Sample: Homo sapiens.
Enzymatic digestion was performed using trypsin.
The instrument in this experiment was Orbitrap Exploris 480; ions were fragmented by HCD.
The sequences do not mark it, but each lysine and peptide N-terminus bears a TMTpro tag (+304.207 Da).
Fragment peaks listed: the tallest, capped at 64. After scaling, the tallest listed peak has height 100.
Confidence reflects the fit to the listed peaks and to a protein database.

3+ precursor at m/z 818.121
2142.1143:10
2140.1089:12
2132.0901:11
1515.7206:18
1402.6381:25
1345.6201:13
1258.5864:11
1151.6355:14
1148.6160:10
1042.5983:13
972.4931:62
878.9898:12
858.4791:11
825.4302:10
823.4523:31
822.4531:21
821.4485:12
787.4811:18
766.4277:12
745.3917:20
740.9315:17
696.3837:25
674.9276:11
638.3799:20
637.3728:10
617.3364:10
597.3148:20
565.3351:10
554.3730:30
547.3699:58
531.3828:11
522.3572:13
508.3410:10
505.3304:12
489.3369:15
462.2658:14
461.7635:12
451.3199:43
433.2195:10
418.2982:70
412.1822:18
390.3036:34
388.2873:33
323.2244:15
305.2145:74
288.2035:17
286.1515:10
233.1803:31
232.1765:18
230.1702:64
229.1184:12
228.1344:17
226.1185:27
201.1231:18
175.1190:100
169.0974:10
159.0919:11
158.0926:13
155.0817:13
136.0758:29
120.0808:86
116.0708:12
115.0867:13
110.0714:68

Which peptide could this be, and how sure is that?
* ISKLGSGNDFEVFFQR | 0.99

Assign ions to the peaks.
120.0808,imm F
158.0926,y1-NH3
175.1190,y1
286.1515,y2-NH3
305.2145,tag ion
390.3036,a1
418.2982,b1
433.2195,y3-NH3
505.3304,b2
554.3730,b5^2
597.3148,y4
696.3837,y5
740.9315,b9^2
825.4302,y6
878.9898,b11^2
972.4931,y7
1258.5864,y10
1345.6201,y11
1402.6381,y12
1515.7206,y13

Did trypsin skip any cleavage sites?
The number of missed sites is 1: after K3.